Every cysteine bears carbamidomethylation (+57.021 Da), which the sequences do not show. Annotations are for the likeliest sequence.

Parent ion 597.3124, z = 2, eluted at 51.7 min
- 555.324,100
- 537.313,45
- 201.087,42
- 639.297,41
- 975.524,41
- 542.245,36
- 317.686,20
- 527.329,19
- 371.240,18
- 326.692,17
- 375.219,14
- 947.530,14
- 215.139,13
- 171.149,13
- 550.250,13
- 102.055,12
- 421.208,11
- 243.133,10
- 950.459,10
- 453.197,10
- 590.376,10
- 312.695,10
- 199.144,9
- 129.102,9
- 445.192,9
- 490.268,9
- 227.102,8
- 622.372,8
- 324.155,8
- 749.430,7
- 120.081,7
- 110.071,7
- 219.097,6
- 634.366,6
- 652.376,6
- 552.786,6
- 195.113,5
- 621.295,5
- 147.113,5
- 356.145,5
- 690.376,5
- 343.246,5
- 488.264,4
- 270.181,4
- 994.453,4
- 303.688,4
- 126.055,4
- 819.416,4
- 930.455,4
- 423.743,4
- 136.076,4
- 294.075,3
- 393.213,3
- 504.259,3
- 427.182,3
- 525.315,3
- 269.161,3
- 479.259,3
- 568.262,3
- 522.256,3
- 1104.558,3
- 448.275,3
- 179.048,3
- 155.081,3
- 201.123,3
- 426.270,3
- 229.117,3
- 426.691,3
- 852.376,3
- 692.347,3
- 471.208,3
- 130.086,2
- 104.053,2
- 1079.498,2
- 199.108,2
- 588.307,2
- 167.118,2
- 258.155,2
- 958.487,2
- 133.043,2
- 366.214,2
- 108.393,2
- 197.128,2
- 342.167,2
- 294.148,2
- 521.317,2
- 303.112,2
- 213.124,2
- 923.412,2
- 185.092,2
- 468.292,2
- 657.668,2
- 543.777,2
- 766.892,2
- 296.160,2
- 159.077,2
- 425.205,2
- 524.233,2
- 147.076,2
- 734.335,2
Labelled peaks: 219.097: y2 +EA; 445.192: y4 +PE; 542.245: y5 +P; 639.297: y6 +P; 258.155: b2 +RT; 371.240: b3 +L; 468.292: b4 +P; 555.324: b5 +S; 652.376: b6 +P; 326.692: b6^2; 749.430: b7 +P; 375.219: b7^2; 423.743: b8^2 +P; 975.524: b9 +E; 488.264: b9^2; 1104.558: b10 +E; 552.786: b10^2; 201.087: y2-H2O; 427.182: y4-H2O; 524.233: y5-H2O; 537.313: b5-H2O; 269.161: b5-H2O^2; 634.366: b6-H2O; 317.686: b6-H2O^2; 366.214: b7-H2O^2; 479.259: b9-H2O^2; 543.777: b10-H2O^2; 343.246: a3; 527.329: a5; 947.530: a9; 588.307: p-H2O^2; 167.118: internal PP-CO; 185.092: internal PS; 195.113: internal PP; 197.128: internal TL-H2O; 199.108: internal PE-CO; 215.139: internal TL; 227.102: internal PE; 324.155: internal PPE; 356.145: internal PEE; 421.208: internal PPPE; 453.197: internal PPEE; 550.250: internal PPPEE; 102.055: imm E
Likeliest peptide: RTLPSPPPEEA
Confidence: 0.99
Formula: C52H84N14O18
Calculated monoisotopic mass: 1192.6088 Da
Matched intensity: 71%
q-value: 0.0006
Protein: Protein bassoon (BSN, Q9UPA5)
Termini: one end was not made by the enzyme
Order taken from the database: R1-T2

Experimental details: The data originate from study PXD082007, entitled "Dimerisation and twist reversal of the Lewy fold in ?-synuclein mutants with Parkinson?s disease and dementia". Source organism: Homo sapiens. Conditions of this sample: material: brain; extract: sarkosyl-insoluble fraction; method: label-free LC-MS/MS, Q Exactive Plus. Cleavage enzyme: trypsin. Fragmentation was carried out by HCD.